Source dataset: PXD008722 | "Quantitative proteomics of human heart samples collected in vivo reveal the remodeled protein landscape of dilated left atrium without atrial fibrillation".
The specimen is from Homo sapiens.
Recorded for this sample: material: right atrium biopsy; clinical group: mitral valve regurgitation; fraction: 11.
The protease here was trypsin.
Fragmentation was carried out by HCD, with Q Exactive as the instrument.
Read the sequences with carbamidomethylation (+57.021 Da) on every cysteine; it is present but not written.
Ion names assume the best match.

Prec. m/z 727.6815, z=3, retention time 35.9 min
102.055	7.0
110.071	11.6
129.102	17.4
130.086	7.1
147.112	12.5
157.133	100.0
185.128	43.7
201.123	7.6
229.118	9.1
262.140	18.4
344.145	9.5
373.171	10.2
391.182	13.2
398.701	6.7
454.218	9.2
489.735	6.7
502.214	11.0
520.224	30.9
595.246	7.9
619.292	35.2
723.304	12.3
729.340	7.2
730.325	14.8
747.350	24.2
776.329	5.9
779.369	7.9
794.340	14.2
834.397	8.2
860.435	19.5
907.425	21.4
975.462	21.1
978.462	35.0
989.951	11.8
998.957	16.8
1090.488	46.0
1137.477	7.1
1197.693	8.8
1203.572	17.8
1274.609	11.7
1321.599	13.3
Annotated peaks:
| m/z | ion |
|---|---|
| 147.112 | y1 +K |
| 262.140 | y2 +D |
| 391.182 | y3 +E |
| 520.224 | y4 +E |
| 619.292 | y5 +V |
| 747.350 | y6 +Q |
| 860.435 | y7 +L |
| 975.462 | y8 +D |
| 1090.488 | y9 +D |
| 1203.572 | y10 +L |
| 1274.609 | y11 +A |
| 834.397 | y14²⁺ +HQQ |
| 998.957 | y17²⁺ +Q[+0.9840]EA |
| 185.128 | b2 +AL |
| 779.369 | b7 |
| 907.425 | b8 +Q |
| 454.218 | b8²⁺ |
| 978.462 | b9 +A |
| 489.735 | b9²⁺ |
| 1321.599 | b12 +LDD |
| 129.102 | y1-H2O |
| 130.086 | y1-NH3 |
| 373.171 | y3-H2O |
| 502.214 | y4-H2O |
| 729.340 | y6-H2O |
| 730.325 | y6-NH3 |
| 989.951 | y17-H2O²⁺ |
| 157.133 | a2 |
| 201.123 | internal LD-CO |
| 229.118 | internal LD |
| 344.145 | internal LDD |
| 102.055 | immonium E |
| 110.071 | immonium H |
Candidate sequences:
  ALQ[+0.9840]EAHQQALDDLQVEEDK (90%)
Mods: deamidation on Q3 | Molecular formula: C91H145N25O37 | Backbone bonds with an ion: 14 of 18 | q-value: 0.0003 | Measured neutral mass: 2180.023 Da | Order taken from the database: A1-L2, Q3-A5, H6-Q7